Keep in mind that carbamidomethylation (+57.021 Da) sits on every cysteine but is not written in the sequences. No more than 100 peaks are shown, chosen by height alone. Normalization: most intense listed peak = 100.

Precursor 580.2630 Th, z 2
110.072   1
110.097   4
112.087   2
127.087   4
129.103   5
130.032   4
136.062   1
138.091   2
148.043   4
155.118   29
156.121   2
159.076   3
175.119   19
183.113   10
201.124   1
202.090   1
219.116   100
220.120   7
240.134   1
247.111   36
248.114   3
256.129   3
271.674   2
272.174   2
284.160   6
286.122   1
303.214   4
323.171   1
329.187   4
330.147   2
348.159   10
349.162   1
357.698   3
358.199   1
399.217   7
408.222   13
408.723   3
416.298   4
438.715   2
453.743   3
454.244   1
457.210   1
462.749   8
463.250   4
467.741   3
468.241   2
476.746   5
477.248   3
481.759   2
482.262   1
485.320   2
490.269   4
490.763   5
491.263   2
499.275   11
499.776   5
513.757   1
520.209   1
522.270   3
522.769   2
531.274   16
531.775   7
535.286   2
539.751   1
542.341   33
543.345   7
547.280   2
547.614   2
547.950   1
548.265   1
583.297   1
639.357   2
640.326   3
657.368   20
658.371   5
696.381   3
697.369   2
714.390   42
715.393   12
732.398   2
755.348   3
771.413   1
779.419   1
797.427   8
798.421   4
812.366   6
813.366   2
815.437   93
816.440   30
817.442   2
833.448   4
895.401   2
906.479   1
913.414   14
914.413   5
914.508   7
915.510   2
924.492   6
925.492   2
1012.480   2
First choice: not identified
Neutral mass: 1158.511 Da

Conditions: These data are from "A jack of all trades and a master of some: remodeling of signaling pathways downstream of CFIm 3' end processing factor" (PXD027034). Taxonomy: Homo sapiens. Sample conditions: material: cultured cells (cell line). Acquisition was done on Q Exactive HF.